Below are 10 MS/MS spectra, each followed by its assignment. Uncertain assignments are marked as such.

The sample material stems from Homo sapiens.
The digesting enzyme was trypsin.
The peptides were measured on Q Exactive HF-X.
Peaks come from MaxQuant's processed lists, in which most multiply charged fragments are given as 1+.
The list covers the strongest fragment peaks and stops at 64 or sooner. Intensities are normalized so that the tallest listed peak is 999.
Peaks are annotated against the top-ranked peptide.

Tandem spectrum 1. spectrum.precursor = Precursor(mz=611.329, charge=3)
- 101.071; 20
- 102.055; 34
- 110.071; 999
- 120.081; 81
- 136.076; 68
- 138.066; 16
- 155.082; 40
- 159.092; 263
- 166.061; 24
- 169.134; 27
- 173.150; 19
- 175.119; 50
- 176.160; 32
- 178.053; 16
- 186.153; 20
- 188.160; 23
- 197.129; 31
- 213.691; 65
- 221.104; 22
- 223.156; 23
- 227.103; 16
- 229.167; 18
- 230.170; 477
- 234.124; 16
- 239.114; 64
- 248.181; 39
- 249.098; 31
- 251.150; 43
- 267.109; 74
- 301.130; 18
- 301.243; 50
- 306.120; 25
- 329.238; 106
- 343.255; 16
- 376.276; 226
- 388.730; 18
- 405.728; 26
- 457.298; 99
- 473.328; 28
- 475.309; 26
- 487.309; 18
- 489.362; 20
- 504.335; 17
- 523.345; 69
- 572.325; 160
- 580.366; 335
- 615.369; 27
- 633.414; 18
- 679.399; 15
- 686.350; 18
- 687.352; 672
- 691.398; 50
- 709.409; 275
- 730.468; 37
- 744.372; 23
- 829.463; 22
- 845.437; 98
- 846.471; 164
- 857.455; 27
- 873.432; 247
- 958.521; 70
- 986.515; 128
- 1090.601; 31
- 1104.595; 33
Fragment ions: y1 (376.276), y2 (523.345), y3 (580.366), y4 (709.409), y5 (846.471), b1 (329.238), b2 (457.298), b3 (572.325), b4 (687.352), b5 (873.432), b6 (986.515), y4-H2O (691.398), a1 (301.243), a5 (845.437), a6 (958.521), internal LH-CO (223.156), internal HE-CO (239.114), internal HE-H2O (249.098), internal LH (251.150), internal HE (267.109), immonium Q (101.071), immonium E (102.055), immonium H (110.071), immonium F (120.081), immonium W (159.092), intact tag (230.170)
Possible peptides:
* (tmt)-VQN(deam)DWLHEGFK(tmt), 99%
Cleavages seen: 10 of 10
Taxon: Homo sapiens
Stretches of unproven order: none

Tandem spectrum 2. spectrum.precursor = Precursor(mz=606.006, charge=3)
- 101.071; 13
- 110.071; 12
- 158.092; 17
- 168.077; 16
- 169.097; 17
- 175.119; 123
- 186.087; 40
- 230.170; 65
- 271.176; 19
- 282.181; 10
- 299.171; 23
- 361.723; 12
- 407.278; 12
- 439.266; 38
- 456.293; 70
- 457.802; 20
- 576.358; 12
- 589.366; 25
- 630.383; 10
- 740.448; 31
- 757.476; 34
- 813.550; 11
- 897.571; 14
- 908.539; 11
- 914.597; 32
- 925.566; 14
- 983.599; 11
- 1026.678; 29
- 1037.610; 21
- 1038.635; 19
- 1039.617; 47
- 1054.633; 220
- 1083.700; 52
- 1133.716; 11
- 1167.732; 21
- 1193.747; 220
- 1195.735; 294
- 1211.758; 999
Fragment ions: b4 (630.383), immonium H (110.071), intact tag (230.170)
Possible peptides:
* (tmt)-MVLGHEASGTVEK(tmt), 60%
* (tmt)-PGRPGERGPPGPQGAR with an M+1 precursor, 15%
* other, 25%
The evidence is split between these peptides.

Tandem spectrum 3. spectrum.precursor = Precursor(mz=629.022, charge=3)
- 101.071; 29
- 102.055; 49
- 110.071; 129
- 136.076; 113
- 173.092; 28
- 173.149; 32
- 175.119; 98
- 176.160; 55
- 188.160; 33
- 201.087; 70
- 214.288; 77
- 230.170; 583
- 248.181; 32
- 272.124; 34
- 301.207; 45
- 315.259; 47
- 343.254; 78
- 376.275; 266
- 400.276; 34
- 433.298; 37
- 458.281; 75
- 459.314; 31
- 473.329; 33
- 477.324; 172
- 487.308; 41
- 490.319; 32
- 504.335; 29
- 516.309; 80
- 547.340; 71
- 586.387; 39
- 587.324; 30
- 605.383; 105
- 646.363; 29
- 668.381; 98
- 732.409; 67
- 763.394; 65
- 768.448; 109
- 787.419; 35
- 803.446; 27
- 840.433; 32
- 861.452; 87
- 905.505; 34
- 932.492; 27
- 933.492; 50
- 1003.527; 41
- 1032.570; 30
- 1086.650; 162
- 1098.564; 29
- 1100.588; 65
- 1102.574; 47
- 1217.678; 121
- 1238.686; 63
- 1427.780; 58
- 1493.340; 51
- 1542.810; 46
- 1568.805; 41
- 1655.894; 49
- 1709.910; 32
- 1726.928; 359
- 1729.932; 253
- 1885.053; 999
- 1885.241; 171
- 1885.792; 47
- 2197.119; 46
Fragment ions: y1 (376.275), y3 (668.381), y5 (840.433), y8 (1427.780), y9 (1542.810), b1 (343.254), b2 (458.281), b3 (587.324), b7 (1217.678), y2-H2O (487.308), y9-NH3++ (763.394), a1 (315.259), precursor (1885.053), immonium E (102.055), immonium Y (136.076), intact tag (230.170)
Possible peptides:
* (tmt)-LDETK(tmt)GDYEK(tmt), 99%
Cleavages seen: 6 of 9
Taxon: Homo sapiens
Stretches of unproven order: T4-K5, G6-D7, Y8-E9

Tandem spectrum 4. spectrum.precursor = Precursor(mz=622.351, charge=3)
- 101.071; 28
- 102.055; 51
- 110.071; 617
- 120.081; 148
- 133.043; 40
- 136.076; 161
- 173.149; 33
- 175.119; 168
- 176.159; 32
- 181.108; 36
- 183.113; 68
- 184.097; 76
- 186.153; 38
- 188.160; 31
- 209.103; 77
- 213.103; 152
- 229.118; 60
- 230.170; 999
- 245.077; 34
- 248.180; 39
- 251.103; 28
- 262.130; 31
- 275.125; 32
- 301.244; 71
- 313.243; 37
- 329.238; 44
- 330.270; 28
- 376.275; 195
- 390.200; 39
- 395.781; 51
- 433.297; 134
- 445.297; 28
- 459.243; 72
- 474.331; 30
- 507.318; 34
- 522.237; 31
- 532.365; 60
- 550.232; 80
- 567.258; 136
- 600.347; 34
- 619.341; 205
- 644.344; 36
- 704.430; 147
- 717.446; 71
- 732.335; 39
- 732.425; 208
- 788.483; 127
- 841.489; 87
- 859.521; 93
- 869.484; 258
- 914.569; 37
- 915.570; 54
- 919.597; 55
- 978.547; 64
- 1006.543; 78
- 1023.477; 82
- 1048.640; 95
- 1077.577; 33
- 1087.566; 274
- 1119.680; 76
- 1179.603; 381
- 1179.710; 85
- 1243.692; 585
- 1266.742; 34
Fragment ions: y1 (376.275), y2 (433.297), y3 (532.365), y5 (717.446), y6 (788.483), y7 (859.521), b4 (619.341), b5 (732.425), b6 (869.484), b7 (1006.543), b8 (1077.577), a5 (704.430), a6 (841.489), a7 (978.547), internal IHHA (459.243), immonium Q (101.071), immonium H (110.071), immonium F (120.081), intact tag (230.170)
Possible peptides:
* (tmt)-FGQGIHHAAGQVGK(tmt), 90%
Cleavages seen: 9 of 13
Taxon: Homo sapiens
Stretches of unproven order: F1-G4, G10-Q11

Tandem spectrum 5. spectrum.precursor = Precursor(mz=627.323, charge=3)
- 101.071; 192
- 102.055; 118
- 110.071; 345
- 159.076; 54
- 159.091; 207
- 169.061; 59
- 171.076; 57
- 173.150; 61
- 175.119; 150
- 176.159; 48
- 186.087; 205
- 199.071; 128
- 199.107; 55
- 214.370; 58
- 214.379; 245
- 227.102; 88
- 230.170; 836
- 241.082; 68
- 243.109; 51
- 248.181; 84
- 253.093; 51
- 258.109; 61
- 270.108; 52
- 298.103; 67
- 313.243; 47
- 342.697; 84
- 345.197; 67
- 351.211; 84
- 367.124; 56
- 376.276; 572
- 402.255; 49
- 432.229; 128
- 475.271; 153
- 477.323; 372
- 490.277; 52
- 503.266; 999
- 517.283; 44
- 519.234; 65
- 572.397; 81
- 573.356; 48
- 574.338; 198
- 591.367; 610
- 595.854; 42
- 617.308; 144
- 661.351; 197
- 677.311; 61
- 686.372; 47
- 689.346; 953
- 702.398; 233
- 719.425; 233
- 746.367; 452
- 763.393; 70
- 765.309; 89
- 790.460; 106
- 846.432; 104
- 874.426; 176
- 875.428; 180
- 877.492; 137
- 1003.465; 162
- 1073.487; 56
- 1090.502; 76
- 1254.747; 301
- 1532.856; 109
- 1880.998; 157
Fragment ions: y1 (376.276), y2 (477.323), y3 (591.367), y4 (719.425), y5 (790.460), y6 (877.492), b1 (345.197), b2 (432.229), b3 (503.266), b4 (689.346), b5 (746.367), b6 (874.426), b7 (1003.465), b8 (1090.502), y3-H2O (573.356), y3-NH3 (574.338), y4-NH3 (702.398), y4-H2O++ (351.211), a3 (475.271), a4 (661.351), a6 (846.432), internal SA (159.076), internal GQ (186.087), internal QN (243.109), internal QE (258.109), immonium Q (101.071), immonium E (102.055), immonium W (159.091), intact tag (230.170), b6 M+1 (875.428)
Possible peptides:
* (tmt)-DSAWGQESAQNTK(tmt), 99%
Cleavages seen: 12 of 12
Taxon: Homo sapiens
Stretches of unproven order: none

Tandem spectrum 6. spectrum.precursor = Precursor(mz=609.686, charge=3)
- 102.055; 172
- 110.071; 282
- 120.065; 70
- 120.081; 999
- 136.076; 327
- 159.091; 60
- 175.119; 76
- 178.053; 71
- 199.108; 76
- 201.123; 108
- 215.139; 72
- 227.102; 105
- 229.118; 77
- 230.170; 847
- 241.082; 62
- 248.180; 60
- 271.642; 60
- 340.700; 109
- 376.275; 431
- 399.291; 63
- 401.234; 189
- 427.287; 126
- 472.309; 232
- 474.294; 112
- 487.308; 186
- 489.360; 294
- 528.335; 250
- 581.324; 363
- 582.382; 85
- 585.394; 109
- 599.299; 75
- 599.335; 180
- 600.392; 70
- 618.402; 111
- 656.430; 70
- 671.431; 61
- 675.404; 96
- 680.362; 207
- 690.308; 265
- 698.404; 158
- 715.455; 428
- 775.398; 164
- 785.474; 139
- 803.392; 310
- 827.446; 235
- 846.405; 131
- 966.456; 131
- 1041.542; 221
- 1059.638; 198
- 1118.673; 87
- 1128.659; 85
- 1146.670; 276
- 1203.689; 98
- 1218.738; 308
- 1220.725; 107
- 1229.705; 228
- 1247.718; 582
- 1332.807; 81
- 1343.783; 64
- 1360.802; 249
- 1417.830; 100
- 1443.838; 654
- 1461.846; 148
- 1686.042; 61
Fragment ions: y1 (120.065), b5 (1059.638), b6 (1146.670), b7 (1247.718), b8 (1360.802), b9 (1461.846), y1-H2O (102.055), y2-H2O (201.123), b6-H2O (1128.659), b7-H2O (1229.705), b8-NH3 (1343.783), b9-H2O (1443.838), a6 (1118.673), a8 (1332.807), immonium F (120.081), intact tag (230.170)
Possible peptides:
* (tmt)-IK(tmt)NMNSTLTFVT, 99%
Cleavages seen: 6 of 11
Taxon: Homo sapiens
Stretches of unproven order: I1-N5, F10-V11

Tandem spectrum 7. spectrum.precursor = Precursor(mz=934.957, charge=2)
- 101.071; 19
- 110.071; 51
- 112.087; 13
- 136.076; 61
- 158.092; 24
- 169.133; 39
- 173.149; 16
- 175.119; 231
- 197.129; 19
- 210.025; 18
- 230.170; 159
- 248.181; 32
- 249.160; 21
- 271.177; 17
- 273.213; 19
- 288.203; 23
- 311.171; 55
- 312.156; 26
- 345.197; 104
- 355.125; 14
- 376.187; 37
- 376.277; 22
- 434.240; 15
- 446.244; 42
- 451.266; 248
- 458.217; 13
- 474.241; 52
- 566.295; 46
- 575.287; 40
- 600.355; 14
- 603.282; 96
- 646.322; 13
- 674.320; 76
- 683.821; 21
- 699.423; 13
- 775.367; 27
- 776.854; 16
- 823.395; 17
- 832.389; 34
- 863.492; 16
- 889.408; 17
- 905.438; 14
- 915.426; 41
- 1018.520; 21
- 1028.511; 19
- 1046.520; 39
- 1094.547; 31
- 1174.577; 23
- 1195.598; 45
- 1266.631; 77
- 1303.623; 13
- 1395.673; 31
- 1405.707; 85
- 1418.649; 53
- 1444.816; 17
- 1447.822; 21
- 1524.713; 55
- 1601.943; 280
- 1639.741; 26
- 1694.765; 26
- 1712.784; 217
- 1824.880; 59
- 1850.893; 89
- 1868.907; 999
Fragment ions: y1 (175.119), y2 (288.203), y3 (451.266), y4 (566.295), y6 (823.395), y9 (1094.547), y10 (1195.598), y11 (1266.631), y12 (1395.673), y13 (1524.713), b1 (345.197), b2 (474.241), b3 (603.282), b4 (674.320), b5 (775.367), b6 (832.389), b8 (1046.520), b9 (1174.577), b10 (1303.623), b11 (1418.649), y1-NH3 (158.092), y2-NH3 (271.177), y3-NH3 (434.240), b7-H2O (915.426), b8-H2O (1028.511), a2 (446.244), a3 (575.287), a4 (646.322), a8 (1018.520), precursor (1868.907), immonium Q (101.071), immonium R-NH3 (112.087), immonium Y (136.076), intact tag (230.170)
Possible peptides:
* (tmt)-DEEATGTIQEDYLR, 99%
Cleavages seen: 12 of 13
Stretches of unproven order: T7-I8

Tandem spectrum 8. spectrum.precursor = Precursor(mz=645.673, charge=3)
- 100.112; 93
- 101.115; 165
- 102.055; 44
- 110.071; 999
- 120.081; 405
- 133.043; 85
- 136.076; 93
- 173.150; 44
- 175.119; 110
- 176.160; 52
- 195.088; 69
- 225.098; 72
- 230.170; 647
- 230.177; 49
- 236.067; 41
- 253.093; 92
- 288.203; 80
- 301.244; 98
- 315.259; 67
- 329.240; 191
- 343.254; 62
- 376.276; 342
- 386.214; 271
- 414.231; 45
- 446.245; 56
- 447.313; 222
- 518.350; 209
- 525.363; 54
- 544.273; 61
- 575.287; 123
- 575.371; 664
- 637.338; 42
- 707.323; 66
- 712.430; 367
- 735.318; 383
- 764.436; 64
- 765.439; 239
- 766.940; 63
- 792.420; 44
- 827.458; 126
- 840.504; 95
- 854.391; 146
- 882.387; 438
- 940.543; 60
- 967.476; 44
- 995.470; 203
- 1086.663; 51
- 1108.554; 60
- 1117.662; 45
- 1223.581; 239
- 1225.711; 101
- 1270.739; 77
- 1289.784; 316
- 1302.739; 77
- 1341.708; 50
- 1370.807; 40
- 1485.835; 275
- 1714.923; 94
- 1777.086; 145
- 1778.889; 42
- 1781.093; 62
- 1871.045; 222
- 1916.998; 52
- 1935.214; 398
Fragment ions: y1 (376.276), y2 (447.313), y3 (518.350), y4 (575.371), y5 (712.430), y6 (827.458), y6++ (414.231), y7 (940.543), b2 (446.245), b3 (575.287), b4 (735.318), b5 (882.387), b6 (995.470), b7 (1108.554), b8 (1223.581), a4 (707.323), a5 (854.391), a6 (967.476), internal HG (195.088), internal DH-CO (225.098), internal DH (253.093), immonium E (102.055), immonium H (110.071), immonium F (120.081), immonium C(cam) (133.043), intact tag (230.170)
Possible peptides:
* (tmt)-SEEC(cam)FILDHGAAK(tmt), 99%
Cleavages seen: 11 of 12
Taxon: Homo sapiens
Stretches of unproven order: S1-E2

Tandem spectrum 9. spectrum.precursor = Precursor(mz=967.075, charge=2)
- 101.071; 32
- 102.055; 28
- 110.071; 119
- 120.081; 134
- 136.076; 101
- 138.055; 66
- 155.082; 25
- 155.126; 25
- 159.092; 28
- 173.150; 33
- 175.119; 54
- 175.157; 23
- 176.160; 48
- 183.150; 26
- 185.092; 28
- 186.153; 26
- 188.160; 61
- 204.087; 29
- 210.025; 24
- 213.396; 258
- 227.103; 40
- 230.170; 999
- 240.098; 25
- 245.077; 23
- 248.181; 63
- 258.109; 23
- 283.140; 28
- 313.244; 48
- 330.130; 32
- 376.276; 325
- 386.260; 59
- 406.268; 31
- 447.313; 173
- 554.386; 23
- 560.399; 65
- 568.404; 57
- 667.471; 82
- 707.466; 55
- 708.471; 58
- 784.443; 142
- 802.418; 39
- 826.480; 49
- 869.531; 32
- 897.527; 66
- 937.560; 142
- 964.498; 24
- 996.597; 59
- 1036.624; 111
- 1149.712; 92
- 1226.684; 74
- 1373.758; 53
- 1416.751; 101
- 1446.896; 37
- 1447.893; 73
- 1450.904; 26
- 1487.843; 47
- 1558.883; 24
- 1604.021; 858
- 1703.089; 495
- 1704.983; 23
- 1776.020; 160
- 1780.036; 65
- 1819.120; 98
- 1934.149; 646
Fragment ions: y1 (376.276), y2 (447.313), y3 (560.399), y4 (707.466), y6 (937.560), y7 (1036.624), y8 (1149.712), y10 (1604.021), y11 (1703.089), b3 (330.130), b5 (784.443), b6 (897.527), b7 (996.597), b9 (1226.684), b10 (1373.758), a6 (869.531), internal VPK(tmt) (554.386), internal PK(tmt)L (568.404), internal VPK(tmt)L (667.471), immonium E (102.055), immonium F (120.081), intact tag (230.170)
Possible peptides:
* DDVPK(tmt)LVTEFLAK(tmt), 99%
Cleavages seen: 9 of 12
Taxon: Homo sapiens
Stretches of unproven order: P4-K5, T8-E9

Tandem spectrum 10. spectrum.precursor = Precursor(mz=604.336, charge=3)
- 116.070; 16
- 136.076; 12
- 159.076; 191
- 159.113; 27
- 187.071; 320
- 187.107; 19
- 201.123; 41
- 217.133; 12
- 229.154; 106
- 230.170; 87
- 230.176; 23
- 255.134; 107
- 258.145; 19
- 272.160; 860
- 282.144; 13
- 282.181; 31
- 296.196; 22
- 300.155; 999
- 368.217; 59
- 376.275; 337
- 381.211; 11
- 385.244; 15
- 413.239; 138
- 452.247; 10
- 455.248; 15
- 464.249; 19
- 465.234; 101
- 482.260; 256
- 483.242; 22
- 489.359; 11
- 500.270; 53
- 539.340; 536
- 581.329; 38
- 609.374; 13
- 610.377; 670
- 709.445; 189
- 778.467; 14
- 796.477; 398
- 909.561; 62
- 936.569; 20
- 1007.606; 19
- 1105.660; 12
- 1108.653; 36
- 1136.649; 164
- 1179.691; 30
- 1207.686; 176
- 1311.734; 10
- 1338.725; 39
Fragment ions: y2 (229.154), b3 (936.569), b4 (1007.606), b5 (1136.649), b6 (1207.686), b7 (1338.725), a5 (1108.653), a6 (1179.691), immonium Y (136.076), intact tag (230.170)
Possible peptides:
* (tmt)-K(tmt)WYAEAMPFPL, 80%
* other, 20%